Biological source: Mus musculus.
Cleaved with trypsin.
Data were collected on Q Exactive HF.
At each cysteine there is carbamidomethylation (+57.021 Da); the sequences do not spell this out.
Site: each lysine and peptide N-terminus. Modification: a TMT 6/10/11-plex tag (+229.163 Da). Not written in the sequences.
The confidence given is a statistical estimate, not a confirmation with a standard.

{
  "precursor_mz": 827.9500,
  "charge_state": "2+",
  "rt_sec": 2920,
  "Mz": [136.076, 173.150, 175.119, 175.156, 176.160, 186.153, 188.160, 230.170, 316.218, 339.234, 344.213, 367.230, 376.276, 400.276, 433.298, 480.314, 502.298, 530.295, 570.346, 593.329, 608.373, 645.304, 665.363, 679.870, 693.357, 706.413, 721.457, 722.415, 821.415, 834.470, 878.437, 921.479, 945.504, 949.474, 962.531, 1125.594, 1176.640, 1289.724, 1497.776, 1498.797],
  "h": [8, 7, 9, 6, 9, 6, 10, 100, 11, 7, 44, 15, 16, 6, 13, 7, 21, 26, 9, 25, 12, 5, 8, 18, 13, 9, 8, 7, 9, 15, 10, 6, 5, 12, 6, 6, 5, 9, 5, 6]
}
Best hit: NWYQGAICGK [90%]
Modifications: only the fixed ones; Molecular formula: C69[13C]8H117N17[15N]2O19S; Theoretical neutral mass: 1653.8703 Da; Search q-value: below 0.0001; Protein: Periostin (Postn, Q62009)
Labelled peaks: 376.28 is y1; 433.30 is y2; 593.33 is y3; 706.41 is y4; 834.47 is y6; 962.53 is y7; 1125.59 is y8; 344.21 is b1; 530.30 is b2; 693.36 is b3; 821.42 is b4; 878.44 is b5; 949.47 is b6; 945.50 is y7-NH3; 316.22 is a1; 502.30 is a2; 665.36 is a3; 921.48 is a6; 136.08 is Imm-Y; 230.17 is intact tag
Probable second peptide in the scan: HLQIIYEINQR, 2+, precursor 828.48. Ions: 175.12 is y1; 480.31 is b2; 608.37 is b3; 721.46 is b4; 1176.64 is y9; 1289.72 is y10